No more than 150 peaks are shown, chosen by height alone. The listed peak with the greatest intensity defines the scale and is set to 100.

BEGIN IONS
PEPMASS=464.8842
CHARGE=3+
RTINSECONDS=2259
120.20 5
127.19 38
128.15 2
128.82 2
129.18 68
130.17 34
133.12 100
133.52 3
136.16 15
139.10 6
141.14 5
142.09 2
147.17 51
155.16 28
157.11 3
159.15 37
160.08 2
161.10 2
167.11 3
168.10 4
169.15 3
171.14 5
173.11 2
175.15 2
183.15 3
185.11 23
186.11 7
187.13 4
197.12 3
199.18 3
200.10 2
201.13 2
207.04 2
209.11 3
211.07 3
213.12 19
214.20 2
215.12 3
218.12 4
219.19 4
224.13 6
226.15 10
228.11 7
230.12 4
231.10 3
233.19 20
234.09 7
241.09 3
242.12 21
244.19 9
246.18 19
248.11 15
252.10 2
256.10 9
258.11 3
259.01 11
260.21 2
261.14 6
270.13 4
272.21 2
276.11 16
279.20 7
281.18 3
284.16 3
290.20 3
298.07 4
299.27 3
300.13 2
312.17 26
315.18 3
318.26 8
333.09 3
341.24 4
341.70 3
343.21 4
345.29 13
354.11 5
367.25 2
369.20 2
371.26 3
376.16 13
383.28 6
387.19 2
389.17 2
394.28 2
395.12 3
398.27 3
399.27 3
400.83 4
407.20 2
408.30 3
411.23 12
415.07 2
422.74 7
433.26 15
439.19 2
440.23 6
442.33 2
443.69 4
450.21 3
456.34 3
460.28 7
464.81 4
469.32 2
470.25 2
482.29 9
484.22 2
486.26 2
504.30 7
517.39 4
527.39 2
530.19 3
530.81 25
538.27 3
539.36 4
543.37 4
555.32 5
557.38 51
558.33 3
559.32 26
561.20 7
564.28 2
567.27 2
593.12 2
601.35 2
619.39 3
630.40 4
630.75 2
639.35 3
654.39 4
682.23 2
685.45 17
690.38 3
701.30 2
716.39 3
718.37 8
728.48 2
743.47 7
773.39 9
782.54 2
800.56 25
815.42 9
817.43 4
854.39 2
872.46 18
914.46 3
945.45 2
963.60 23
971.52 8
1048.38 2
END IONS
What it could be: {"DC(+57.02)GPYDKPDVVK": "near certain"}
Formula: C60H93N15O21S
Calculated monoisotopic mass: 1391.6391 Da
Error: -6.0 ppm
Share of listed intensity explained: 31%
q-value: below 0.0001
Protein match: 40S ribosomal protein S15 (AB1Y20_017524, A0AB34JMX0)
Protein positions: 71-82
Residues the ladder does not order: D1-C2
Fragment assignments: 129.18 [y1-H2O], 136.16 [immonium Y], 147.17 [y1], 246.18 [y2], 248.11 [a2], 258.11 [b2-H2O], 276.11 [b2], 333.09 [b3], 345.29 [y3], 460.28 [y4], 482.29 [y8^2+], 530.81 [y9^2+], 557.38 [y5], 558.33 [y5 M+1], 559.32 [y10^2+], 685.45 [y6], 800.56 [y7], 963.60 [y8]

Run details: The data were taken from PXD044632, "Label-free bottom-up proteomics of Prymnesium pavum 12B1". organism=Prymnesium parvum. The sample: strain: 12B1; material: lyophilized cell pellet; extract: tryptic peptides (urea/SDS lysate). The sample was digested using trypsin. Peptides were fragmented with HCD and the spectra were recorded on Orbitrap Fusion. The fragment scans are low resolution (about ±0.5 m/z).